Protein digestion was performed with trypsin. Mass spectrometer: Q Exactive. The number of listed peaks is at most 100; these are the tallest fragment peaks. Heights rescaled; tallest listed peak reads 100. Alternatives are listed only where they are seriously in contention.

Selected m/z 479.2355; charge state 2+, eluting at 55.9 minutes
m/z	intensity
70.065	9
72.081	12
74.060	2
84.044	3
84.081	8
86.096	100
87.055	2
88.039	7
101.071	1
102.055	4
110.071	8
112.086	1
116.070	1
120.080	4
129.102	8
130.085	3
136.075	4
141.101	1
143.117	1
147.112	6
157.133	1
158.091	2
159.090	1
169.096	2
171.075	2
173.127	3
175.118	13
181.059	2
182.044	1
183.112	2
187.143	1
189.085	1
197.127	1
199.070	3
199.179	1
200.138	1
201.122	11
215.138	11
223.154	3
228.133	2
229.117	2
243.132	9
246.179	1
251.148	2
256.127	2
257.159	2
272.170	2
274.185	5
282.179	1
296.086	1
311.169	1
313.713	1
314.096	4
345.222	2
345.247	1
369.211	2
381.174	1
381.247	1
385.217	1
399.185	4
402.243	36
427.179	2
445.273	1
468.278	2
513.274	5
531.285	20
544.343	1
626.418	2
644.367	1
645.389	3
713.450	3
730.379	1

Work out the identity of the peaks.
175.118 -> y1 +R | 274.185 -> y2 +V | 345.222 -> y3 +A | 402.243 -> y4 +G | 531.285 -> y5 +E | 644.367 -> y6 +L | 199.070 -> b2 +[-17.0265]-QS | 314.096 -> b3 +D | 427.179 -> b4 +L | 158.091 -> y1-17 | 257.159 -> y2-17 | 385.217 -> y4-17 | 513.274 -> y5-18 | 181.059 -> b2-18 | 182.044 -> b2-17 | 296.086 -> b3-18 | 84.044 -> a1 | 171.075 -> a2 | 399.185 -> a4 | 201.122 -> int DL-28 | 215.138 -> int LE-28 | 228.133 -> int GAV | 229.117 -> int DL | 243.132 -> int LE | 72.081 -> immonium V | 86.096 -> immonium L/I | 88.039 -> immonium D | 101.071 -> immonium Q | 102.055 -> immonium E | 112.086 -> immonium R-17

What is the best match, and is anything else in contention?
[-17.0265]-QSDLEGAVR (99%)

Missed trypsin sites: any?
None present.

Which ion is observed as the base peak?
That peak, m/z 86.096, is immonium L/I: the immonium ion of leucine or isoleucine.

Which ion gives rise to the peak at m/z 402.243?
Peak m/z 402.243 -> y4: the last 4 residues (GAVR), charge 1+.